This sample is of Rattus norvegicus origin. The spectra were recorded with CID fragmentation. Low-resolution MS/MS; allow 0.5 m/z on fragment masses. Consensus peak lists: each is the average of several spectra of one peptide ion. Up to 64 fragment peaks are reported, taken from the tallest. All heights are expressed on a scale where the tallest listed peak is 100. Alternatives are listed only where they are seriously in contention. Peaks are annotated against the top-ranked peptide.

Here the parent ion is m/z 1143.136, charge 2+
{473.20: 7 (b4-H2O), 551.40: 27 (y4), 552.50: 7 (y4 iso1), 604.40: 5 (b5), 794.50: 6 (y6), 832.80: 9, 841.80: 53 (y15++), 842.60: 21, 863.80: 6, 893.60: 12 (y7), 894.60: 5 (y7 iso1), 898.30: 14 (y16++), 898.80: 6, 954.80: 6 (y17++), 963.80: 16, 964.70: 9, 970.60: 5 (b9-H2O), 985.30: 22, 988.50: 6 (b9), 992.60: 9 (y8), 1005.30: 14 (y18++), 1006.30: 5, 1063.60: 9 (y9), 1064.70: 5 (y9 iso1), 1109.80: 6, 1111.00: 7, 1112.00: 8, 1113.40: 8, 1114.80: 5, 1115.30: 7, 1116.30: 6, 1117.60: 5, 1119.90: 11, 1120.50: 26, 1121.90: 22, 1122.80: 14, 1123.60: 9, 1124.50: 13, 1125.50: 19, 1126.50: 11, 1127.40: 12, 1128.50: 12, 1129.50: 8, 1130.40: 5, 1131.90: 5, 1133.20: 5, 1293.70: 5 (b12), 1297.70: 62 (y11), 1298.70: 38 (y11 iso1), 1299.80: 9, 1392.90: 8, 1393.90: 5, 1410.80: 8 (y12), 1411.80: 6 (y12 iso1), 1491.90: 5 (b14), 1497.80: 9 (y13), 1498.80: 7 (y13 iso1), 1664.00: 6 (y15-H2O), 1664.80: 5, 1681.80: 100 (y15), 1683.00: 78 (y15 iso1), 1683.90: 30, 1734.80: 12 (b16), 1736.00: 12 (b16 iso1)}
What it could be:
1. YITLLPSSLPHAVVQDTKFR | very strong
Modifications: none | Explained intensity: 59%